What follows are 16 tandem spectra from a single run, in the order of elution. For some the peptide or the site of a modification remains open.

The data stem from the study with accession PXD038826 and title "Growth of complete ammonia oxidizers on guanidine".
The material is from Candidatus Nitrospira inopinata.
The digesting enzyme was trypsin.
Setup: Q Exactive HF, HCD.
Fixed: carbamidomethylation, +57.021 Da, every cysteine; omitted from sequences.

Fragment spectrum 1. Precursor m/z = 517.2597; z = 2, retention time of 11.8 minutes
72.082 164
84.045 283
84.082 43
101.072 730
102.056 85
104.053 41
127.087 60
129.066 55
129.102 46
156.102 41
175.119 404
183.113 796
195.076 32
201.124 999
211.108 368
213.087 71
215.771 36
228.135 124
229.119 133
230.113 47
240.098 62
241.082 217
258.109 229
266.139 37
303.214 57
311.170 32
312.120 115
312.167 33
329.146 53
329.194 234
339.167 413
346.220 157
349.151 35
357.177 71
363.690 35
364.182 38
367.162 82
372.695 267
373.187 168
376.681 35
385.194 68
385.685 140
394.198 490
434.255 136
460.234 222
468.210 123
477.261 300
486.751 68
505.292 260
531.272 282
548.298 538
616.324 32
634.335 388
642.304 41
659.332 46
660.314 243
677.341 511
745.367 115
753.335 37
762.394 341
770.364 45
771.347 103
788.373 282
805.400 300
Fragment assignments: a2+ = 201.12 | Imm-Q = 101.07 | y4+ = 548.30 | y5+ = 677.34 | y6-H2O++ = 394.20 | y1+ = 175.12 | b2-H2O+ = 211.11 | y3+ = 477.26 | y6+ = 805.40 | Imm-E-H2O = 84.05 | y6-NH3+ = 788.37 | y4-NH3+ = 531.27 | y5-NH3+ = 660.31 | y2-NH3+ = 329.19 | internal QE = 258.11 | y3-NH3+ = 460.23 | Imm-V = 72.08 | y2+ = 346.22 | b2+ = 229.12 | internal VQ = 228.14 | b4-H2O+ = 468.21 | a1+ = 102.06 | b3+ = 357.18 | internal QE-H2O = 240.10 | internal QEA = 329.15 | internal QE-CO = 230.11 | y5-H2O+ = 659.33 | Imm-M = 104.05 | y4-NH3++ = 266.14
First choice: EVQEAMK[Carbamyl]R
Conf.: 0.90
Next best: none in contention
Calculated mass: 1032.5022 Da; Protein match: Chaperone protein DnaK (dnaK, A0A0S4KWA8)

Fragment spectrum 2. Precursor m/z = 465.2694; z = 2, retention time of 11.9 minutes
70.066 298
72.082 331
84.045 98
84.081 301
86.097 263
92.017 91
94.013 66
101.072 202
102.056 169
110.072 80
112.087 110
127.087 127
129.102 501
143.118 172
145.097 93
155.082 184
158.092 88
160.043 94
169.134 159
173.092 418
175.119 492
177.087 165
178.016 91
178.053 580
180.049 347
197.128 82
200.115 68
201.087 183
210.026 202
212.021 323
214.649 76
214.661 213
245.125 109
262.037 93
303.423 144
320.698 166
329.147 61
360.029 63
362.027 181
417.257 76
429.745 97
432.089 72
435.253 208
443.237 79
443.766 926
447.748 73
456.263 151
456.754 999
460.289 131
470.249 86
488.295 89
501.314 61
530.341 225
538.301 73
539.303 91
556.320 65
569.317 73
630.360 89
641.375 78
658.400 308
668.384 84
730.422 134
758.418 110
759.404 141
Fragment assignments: precursor-NH3++ = 456.75 | y1+ = 175.12 | Imm-V = 72.08 | precursor-H2O++ = 456.26 | y7+ = 730.42 | y4+ = 460.29 | Imm-R-NH3 = 112.09 | y2-NH3+ = 245.13 | y1-NH3+ = 158.09 | b4+ = 470.25 | b6+ = 668.38 | b5+ = 569.32 | b1+ = 200.12
First choice: [Carbamyl]-RGNVVVSR
Conf.: 0.60
Next best: something else (0.40)

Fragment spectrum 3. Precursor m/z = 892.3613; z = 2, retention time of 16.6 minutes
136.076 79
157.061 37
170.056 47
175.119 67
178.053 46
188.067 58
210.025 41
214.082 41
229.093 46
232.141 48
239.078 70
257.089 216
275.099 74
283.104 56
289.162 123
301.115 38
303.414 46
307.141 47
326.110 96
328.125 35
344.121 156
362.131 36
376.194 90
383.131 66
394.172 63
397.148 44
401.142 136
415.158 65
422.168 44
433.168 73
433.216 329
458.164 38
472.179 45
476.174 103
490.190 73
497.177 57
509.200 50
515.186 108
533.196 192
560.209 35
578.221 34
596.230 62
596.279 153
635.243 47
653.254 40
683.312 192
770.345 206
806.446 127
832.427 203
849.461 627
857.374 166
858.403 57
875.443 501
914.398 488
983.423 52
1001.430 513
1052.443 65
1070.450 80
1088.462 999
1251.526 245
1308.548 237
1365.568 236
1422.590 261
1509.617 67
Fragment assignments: y12+ = 1088.46 | y11+ = 1001.43 | y10+ = 914.40 | y5+ = 433.22 | y16+ = 1422.59 | y13+ = 1251.53 | y14+ = 1308.55 | y15+ = 1365.57 | b3-H2O+ = 257.09 | y8+ = 770.35 | b7+ = 533.20 | y7+ = 683.31 | y9+ = 857.37 | b4-H2O+ = 344.12 | y6+ = 596.28 | b5-H2O+ = 401.14 | y3+ = 289.16 | b7-H2O+ = 515.19 | b6+ = 476.17 | y4+ = 376.19 | y12-H2O+ = 1070.45 | Imm-Y = 136.08 | b3+ = 275.10 | y17+ = 1509.62 | y1+ = 175.12 | b2+ = 188.07 | y11-H2O+ = 983.42 | y2+ = 232.14 | b2-H2O+ = 170.06 | b6-H2O+ = 458.16 | b4+ = 362.13
First choice: [Carbamyl]-GSSSGGGYSSGSSSYGSGGR
Conf.: 0.80
Next best: something else (0.20)

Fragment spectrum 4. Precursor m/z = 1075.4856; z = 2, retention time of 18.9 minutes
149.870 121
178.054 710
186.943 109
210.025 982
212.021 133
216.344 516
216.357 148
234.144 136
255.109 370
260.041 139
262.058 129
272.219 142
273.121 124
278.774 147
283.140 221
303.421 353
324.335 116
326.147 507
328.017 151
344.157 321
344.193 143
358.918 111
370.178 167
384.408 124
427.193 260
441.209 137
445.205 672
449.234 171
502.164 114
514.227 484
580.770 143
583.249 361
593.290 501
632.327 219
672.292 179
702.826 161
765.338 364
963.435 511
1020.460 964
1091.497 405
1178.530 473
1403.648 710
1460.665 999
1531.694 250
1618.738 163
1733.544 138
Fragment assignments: y16+ = 1460.67 | y11+ = 1020.46 | y15+ = 1403.65 | b5+ = 445.21 | y10+ = 963.44 | b4-H2O+ = 326.15 | y6+ = 593.29 | b6-H2O+ = 514.23 | y13+ = 1178.53 | y12+ = 1091.50 | b3-H2O+ = 255.11 | y8+ = 765.34 | b4+ = 344.16 | b5-H2O+ = 427.19 | y17+ = 1531.69 | internal GPQ = 283.14 | b8-H2O+ = 672.29 | y4+ = 449.23 | y18+ = 1618.74 | y3-H2O+ = 344.19 | internal PQSAG = 441.21 | y2+ = 234.14 | b3+ = 273.12
First choice: [Carbamyl]-AASATSSAGPQSAGPTGDGSSQSK
Conf.: 0.85
Next best: something else (0.15)
Calculated mass: 2148.9519 Da; Protein match: Chaperone protein DnaK (dnaK, A0A0S4KWA8)

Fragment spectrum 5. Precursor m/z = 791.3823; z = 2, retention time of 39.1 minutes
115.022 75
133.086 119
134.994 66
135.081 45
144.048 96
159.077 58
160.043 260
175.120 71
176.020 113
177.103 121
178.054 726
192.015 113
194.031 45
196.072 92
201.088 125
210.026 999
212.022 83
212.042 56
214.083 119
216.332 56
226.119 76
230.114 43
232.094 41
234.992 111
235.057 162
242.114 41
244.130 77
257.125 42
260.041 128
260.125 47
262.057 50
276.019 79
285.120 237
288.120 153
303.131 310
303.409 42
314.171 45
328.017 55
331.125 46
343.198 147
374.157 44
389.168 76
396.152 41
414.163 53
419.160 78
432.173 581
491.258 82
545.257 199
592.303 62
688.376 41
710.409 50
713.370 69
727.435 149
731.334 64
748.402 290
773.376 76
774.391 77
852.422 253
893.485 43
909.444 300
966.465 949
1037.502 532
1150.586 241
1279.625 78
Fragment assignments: y10+ = 966.47 | b4+ = 432.17 | y11+ = 1037.50 | b3+ = 303.13 | y9+ = 909.44 | y8+ = 852.42 | y12+ = 1150.59 | b3-H2O+ = 285.12 | b5+ = 545.26 | internal SAE = 288.12 | internal AE = 201.09 | b2-H2O+ = 214.08 | y5+ = 491.26 | y13+ = 1279.63 | y1+ = 175.12 | y6+ = 592.30 | internal SA = 159.08 | b4-H2O+ = 414.16 | internal TGT = 260.13 | internal AEL = 314.17 | b2+ = 232.09 | internal TGT-H2O = 242.11
First choice: [Carbamyl]-TSAELAGGPYTGTGTR
Conf.: 0.85
Next best: something else (0.15)
Calculated mass: 1580.7431 Da; Protein match: Uncharacterized protein (NITINOP_1582, A0A0S4KTC6)

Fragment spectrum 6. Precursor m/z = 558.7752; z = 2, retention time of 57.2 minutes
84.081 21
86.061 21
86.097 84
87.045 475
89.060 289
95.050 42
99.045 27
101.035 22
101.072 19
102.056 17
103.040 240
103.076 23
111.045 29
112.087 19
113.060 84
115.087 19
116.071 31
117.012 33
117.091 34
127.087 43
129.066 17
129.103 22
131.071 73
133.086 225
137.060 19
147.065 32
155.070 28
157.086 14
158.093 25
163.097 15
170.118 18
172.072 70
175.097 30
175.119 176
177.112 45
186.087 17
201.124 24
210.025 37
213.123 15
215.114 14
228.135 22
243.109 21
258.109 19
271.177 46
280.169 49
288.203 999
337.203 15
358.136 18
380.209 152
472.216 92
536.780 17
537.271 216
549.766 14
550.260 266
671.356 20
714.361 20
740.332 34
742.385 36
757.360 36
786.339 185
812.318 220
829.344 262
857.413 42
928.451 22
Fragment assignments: y2+ = 288.20 | precursor-NH3++ = 550.26 | b8+ = 829.34 | b8-NH3+ = 812.32 | y1+ = 175.12 | y6++ = 380.21 | internal DAER = 472.22 | Imm-L/I = 86.10 | b2+ = 172.07 | y2-NH3+ = 271.18 | y7-NH3+ = 857.41 | y6-NH3+ = 742.39 | y1-NH3+ = 158.09 | y8-NH3+ = 928.45 | b1+ = 101.04 | b3+ = 243.11 | internal AAD = 258.11 | Imm-R-NH3 = 112.09 | b4+ = 358.14 | Imm-E = 102.06 | a3+ = 215.11 | precursor-H2O++ = 549.77
First choice: [Carbamyl]-GAADAERDIR
Conf.: 0.85
Next best: something else (0.15)
Calculated mass: 1115.5319 Da; Protein match: Catalase (katA, A0A0S4KSX5)

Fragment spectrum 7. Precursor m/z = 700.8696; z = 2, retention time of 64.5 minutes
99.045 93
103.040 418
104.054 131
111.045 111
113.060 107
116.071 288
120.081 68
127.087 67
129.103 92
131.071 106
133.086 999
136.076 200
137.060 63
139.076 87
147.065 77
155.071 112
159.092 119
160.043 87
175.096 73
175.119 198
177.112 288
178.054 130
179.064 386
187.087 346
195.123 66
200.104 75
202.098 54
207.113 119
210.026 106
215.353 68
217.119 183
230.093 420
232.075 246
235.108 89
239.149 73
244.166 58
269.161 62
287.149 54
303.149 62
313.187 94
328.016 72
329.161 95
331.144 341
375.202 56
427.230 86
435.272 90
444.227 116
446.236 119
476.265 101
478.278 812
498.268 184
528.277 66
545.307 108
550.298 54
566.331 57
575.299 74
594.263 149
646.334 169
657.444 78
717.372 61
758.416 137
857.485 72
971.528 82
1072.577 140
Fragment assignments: b1+ = 230.09 | y10+ = 1072.58 | y7+ = 758.42 | y4+ = 446.24 | Imm-W = 159.09 | y5+ = 545.31 | b2+ = 329.16 | y1-H2O+ = 129.10 | y9+ = 971.53 | y8+ = 857.49 | y5-NH3+ = 528.28 | a1+ = 202.10
First choice: [Carbamyl]-WVTNVNVVNNAK
Conf.: 0.40
Next best: something else (0.60)

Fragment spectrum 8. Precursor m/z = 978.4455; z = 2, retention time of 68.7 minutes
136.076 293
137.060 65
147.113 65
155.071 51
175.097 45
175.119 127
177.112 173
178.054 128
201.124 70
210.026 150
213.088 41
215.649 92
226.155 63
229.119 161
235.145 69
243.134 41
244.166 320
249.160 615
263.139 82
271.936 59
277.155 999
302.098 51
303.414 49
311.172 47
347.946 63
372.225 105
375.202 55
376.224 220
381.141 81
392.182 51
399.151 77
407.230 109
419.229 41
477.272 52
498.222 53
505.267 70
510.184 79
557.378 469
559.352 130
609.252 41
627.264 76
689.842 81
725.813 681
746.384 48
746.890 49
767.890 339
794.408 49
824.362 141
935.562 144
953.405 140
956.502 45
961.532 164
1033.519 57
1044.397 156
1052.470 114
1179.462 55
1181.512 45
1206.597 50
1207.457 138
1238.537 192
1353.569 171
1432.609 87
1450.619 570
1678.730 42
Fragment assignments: b2+ = 277.16 | y12++ = 725.81 | a2+ = 249.16 | y12+ = 1450.62 | y2+ = 244.17 | Imm-Y = 136.08 | b3+ = 376.22 | y10+ = 1238.54 | y11+ = 1353.57 | internal VE = 229.12 | y6+ = 824.36 | y7+ = 953.41 | y8+ = 1052.47 | y3+ = 407.23 | y12-H2O+ = 1432.61 | internal YV = 263.14 | internal EPN[Deamidated]G = 399.15 | internal PN[Deamidated]GEVE = 627.26 | b4+ = 505.27 | internal VE-CO = 201.12 | internal YV-CO = 235.15 | y1+ = 147.11 | y2-H2O+ = 226.16 | internal PN[Deamidated]GEV = 498.22 | a4+ = 477.27 | internal N[Deamidated]GE = 302.10 | internal YVE = 392.18 | y9+ = 1181.51 | y14+ = 1678.73 | internal PN[Deamidated] = 213.09
First choice: LYVEPN[Deamidated]GEVECQEYPK picked at isotope +1
Conf.: 0.90
Next best: none in contention
Calculated mass: 1953.8666 Da; Protein match: Lipoprotein (NITINOP_3367, A0A0S4L2Q8)

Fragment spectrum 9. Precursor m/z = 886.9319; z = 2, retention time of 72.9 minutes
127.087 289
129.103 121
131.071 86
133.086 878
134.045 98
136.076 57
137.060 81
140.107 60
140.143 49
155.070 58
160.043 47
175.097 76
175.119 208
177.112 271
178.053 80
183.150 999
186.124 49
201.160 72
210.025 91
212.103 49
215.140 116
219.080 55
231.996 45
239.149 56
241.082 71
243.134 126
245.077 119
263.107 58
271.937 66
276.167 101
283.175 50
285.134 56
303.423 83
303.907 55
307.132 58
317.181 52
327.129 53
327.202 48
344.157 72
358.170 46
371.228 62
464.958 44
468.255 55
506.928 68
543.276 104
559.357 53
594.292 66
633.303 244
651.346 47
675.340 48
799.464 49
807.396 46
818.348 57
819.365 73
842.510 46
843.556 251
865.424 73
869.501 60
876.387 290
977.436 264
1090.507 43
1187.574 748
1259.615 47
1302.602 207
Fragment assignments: y11+ = 1187.57 | y8+ = 876.39 | y9+ = 977.44 | y5+ = 633.30 | y1+ = 175.12 | y12+ = 1302.60 | b2+ = 243.13 | a2+ = 215.14 | y2+ = 276.17 | y7+ = 819.37 | internal GK[Carbamyl]D = 344.16 | y11++ = 594.29 | internal EGK[Carbamyl] = 358.17
First choice: IEGK[Carbamyl]DPLTGGEPMETR
Conf.: 0.90
Next best: none in contention
Calculated mass: 1771.8411 Da; Protein match: Nitrate oxidoreductase, beta subunit (nxrB, A0A0S4KR75)

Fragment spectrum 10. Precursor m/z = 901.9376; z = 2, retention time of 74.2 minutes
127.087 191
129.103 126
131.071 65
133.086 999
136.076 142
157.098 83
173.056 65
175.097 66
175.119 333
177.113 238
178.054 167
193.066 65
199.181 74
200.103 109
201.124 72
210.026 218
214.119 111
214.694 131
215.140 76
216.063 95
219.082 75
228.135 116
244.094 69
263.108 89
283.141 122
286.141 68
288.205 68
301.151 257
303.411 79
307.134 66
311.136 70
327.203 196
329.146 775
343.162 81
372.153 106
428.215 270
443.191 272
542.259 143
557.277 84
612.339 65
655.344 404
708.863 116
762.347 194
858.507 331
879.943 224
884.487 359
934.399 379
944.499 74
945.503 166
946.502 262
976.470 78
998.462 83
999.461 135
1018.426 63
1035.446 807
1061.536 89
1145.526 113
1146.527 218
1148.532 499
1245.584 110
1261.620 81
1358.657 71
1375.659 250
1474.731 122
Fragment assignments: y10+ = 1035.45 | b3+ = 329.15 | y11+ = 1148.53 | b6+ = 655.34 | y9+ = 934.40 | y1+ = 175.12 | b4+ = 428.22 | a3+ = 301.15 | y13+ = 1375.66 | internal IVN = 327.20 | y7+ = 762.35 | b5+ = 542.26 | y14+ = 1474.73 | internal NL = 228.14 | internal VN = 214.12 | b2+ = 216.06 | y12+ = 1261.62 | internal IT = 215.14 | b3-H2O+ = 311.14 | internal GD = 173.06 | y10-NH3+ = 1018.43
First choice: [Carbamyl]-DGIVNLITGDNQSSGNR
Conf.: 0.85
Next best: something else (0.15)
Calculated mass: 1801.8555 Da; Protein match: OmpA-like domain-containing protein (NITINOP_1105, A0A0S4KRY6)

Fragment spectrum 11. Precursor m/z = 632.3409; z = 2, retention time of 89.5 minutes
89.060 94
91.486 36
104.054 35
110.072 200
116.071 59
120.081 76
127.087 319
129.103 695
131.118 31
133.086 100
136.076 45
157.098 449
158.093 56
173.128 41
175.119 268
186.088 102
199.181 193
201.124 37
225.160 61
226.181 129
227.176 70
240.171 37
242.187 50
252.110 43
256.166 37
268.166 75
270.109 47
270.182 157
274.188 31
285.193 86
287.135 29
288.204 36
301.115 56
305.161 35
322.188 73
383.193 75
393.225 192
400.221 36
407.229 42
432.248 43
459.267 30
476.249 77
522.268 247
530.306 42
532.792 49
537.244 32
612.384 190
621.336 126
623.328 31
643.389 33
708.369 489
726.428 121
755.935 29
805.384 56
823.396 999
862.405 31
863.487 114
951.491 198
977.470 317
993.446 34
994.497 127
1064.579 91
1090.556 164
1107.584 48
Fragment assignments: y1+ = 175.12 | Imm-H = 110.07 | y6+ = 612.38 | y7+ = 726.43 | y8+ = 863.49 | b2+ = 186.09 | a2+ = 158.09 | b3+ = 301.12 | y8++ = 432.25 | b5+ = 537.24 | precursor-NH3++ = 623.33 | y2+ = 274.19
First choice: NADVHNPGIAVR picked at isotope +1
Conf.: 0.90
Next best: none in contention
Calculated mass: 1261.6527 Da; Protein match: DNA-directed RNA polymerase subunit beta' (rpoC, A0A0S4KU45)

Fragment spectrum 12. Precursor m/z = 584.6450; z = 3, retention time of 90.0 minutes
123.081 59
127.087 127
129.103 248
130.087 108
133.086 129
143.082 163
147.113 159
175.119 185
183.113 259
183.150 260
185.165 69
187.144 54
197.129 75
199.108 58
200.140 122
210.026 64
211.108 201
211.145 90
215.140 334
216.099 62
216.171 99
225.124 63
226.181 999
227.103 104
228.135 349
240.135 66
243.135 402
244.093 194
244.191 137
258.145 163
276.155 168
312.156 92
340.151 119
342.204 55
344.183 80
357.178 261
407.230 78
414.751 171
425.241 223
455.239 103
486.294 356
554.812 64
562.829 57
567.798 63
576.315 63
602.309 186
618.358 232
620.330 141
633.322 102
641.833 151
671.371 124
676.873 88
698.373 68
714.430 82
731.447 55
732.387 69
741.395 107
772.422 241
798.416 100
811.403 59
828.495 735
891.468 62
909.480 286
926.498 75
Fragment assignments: y4+ = 486.29 | b2+ = 228.14 | y8+ = 909.48 | b3+ = 357.18 | y1-H2O+ = 129.10 | y7+ = 772.42 | b2-NH3+ = 211.11 | y2+ = 276.16 | y2-H2O+ = 258.15 | y1+ = 147.11 | y11++ = 641.83 | y6+ = 671.37 | a2+ = 200.14 | b3-NH3+ = 340.15 | y1-NH3+ = 130.09 | y8++ = 455.24 | y11-NH3++ = 633.32 | y12++ = 698.37 | y10-NH3++ = 567.80 | y10++ = 576.32 | y8-H2O+ = 891.47 | y14-NH3++ = 811.40
First choice: LNEIMAK[Carbamyl]HTGQPIEK
Conf.: 0.85
Next best: something else (0.15)
Calculated mass: 1750.9036 Da; Protein match: ATP-dependent Clp protease proteolytic subunit (clpP, A0A0S4KRV9)

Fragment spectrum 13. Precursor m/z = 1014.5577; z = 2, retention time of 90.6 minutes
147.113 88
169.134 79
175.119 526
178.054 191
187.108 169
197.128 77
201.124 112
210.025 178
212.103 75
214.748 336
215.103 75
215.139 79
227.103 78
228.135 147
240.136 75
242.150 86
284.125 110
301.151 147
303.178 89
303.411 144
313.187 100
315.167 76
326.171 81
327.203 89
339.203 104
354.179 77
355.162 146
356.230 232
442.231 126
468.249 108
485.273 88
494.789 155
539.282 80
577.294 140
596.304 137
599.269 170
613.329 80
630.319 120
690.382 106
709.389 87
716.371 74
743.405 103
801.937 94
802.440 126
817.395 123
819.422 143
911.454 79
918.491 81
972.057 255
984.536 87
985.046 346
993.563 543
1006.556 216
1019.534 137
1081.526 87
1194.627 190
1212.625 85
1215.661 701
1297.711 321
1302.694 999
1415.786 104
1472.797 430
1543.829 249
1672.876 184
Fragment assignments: y12+ = 1302.69 | y11+ = 1215.66 | y1+ = 175.12 | y14+ = 1472.80 | y15+ = 1543.83 | b3+ = 356.23 | y16+ = 1672.88 | b2+ = 228.14 | y7+ = 819.42 | y5+ = 577.29 | b6-NH3+ = 596.30 | y9+ = 1019.53 | internal IS = 201.12 | b4-NH3+ = 468.25 | y6+ = 690.38 | b3-NH3+ = 339.20 | y13+ = 1415.79 | b4+ = 485.27 | b7-NH3+ = 709.39 | internal AGI = 242.15 | y8+ = 918.49 | b6+ = 613.33 | b5-NH3+ = 539.28 | internal PV-CO = 169.13 | internal PV = 197.13
First choice: [Carbamyl]-AIKEAGISPVTVEISSLDR
Conf.: 0.55
Next best: AIK[Carbamyl]EAGISPVTVEISSLDR (0.35)
Too few site-determining ions to place the modification firmly.
Protein match: Trigger factor (tig, A0A0S4KS71)

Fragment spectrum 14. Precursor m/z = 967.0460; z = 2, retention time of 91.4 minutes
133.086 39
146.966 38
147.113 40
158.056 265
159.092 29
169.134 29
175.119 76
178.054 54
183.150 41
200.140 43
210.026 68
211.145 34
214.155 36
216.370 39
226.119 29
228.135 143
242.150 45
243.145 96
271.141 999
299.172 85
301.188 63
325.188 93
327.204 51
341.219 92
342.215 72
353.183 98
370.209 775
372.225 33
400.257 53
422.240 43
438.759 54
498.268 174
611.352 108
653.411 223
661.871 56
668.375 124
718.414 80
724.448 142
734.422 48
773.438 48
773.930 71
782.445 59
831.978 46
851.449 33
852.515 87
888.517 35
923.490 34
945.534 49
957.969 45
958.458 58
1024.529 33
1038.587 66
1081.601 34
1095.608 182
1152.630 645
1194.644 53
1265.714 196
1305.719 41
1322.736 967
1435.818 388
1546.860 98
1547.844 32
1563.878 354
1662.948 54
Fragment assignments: b2+ = 271.14 | y13+ = 1322.74 | b3+ = 370.21 | y11+ = 1152.63 | y14+ = 1435.82 | y15+ = 1563.88 | b1+ = 158.06 | y6+ = 653.41 | y12+ = 1265.71 | y10+ = 1095.61 | b4+ = 498.27 | internal VQ = 228.14 | y7+ = 724.45 | b6+ = 668.38 | b5+ = 611.35 | y15-NH3+ = 1546.86 | b3-NH3+ = 353.18 | a2+ = 243.15 | internal LVQ = 341.22 | y8+ = 852.52 | internal QIG = 299.17 | y14++ = 718.41 | a3+ = 342.22 | y15-NH3++ = 773.93 | y9+ = 1038.59 | y15++ = 782.45 | y13++ = 661.87 | y16+ = 1662.95 | y4+ = 400.26 | y16++ = 831.98 | internal QI = 242.15 | internal VQ-CO = 200.14 | y13-NH3+ = 1305.72 | y1+ = 147.11 | internal QI-CO = 214.16 | y17++ = 888.52 | Imm-W = 159.09
First choice: [Carbamyl]-NLVQIGIGGWQAPRPGVK
Conf.: 0.90
Next best: none in contention
Calculated mass: 1932.0694 Da; Protein match: Putative agmatinase 2 (speB, A0A0S4KUT0)

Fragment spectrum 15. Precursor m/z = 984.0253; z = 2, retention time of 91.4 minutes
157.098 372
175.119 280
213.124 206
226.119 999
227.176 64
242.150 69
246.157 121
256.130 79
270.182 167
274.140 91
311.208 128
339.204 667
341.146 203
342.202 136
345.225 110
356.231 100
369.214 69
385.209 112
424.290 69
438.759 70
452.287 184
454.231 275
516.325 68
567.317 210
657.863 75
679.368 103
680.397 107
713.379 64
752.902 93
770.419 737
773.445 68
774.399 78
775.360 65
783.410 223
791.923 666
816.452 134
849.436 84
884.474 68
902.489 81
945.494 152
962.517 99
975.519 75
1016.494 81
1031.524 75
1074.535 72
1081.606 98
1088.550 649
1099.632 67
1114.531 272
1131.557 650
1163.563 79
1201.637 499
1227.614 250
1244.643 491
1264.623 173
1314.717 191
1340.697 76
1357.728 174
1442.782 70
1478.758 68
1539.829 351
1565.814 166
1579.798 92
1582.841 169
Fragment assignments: y1+ = 175.12 | y11+ = 1264.62 | y14+ = 1579.80 | b3+ = 274.14 | y9+ = 1016.49 | y10+ = 1163.56 | b3-H2O+ = 256.13 | b4-H2O+ = 369.21 | y13+ = 1478.76 | y7+ = 775.36
First choice: TATITTLTFLQAEEDVGR picked at isotope +1
Conf.: 0.80
Next best: something else (0.20)

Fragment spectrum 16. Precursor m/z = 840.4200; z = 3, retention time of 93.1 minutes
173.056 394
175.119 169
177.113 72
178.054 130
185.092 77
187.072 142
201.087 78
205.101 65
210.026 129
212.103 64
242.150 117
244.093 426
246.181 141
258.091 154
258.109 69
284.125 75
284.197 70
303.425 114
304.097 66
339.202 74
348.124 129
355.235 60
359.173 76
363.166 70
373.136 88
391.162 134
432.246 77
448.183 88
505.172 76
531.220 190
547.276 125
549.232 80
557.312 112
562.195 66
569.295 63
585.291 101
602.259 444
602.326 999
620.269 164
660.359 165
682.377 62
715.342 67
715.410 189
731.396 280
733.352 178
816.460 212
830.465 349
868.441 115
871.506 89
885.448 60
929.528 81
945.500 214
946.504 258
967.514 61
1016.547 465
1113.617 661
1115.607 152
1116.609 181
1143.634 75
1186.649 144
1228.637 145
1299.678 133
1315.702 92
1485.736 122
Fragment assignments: y11+ = 1113.62 | b6-H2O+ = 602.26 | b2+ = 244.09 | b1+ = 173.06 | y8+ = 830.47 | y7+ = 731.40 | b5-H2O+ = 531.22 | b7+ = 733.35 | y6+ = 660.36 | b6+ = 620.27 | y12+ = 1228.64 | internal GE = 187.07 | y2+ = 246.18 | b3+ = 391.16 | y13+ = 1299.68 | y5+ = 547.28 | y15+ = 1485.74 | y11++ = 557.31 | internal GEAD = 373.14 | b4+ = 448.18 | y9+ = 929.53 | b5+ = 549.23 | internal EA = 201.09 | internal PS = 185.09 | y4+ = 432.25 | internal VAMG = 359.17 | internal ADP = 284.13 | internal ALV = 284.20 | a3+ = 363.17 | internal GEA = 258.11 | b7-H2O+ = 715.34 | internal ALVA = 355.24 | b9-H2O+ = 885.45
First choice: [Carbamyl]-EAFGTALVAMGEADPSVVALDADVK
Conf.: 0.90
Next best: none in contention
Calculated mass: 2518.2261 Da; Protein match: Transketolase (tktA, A0A0S4KS21)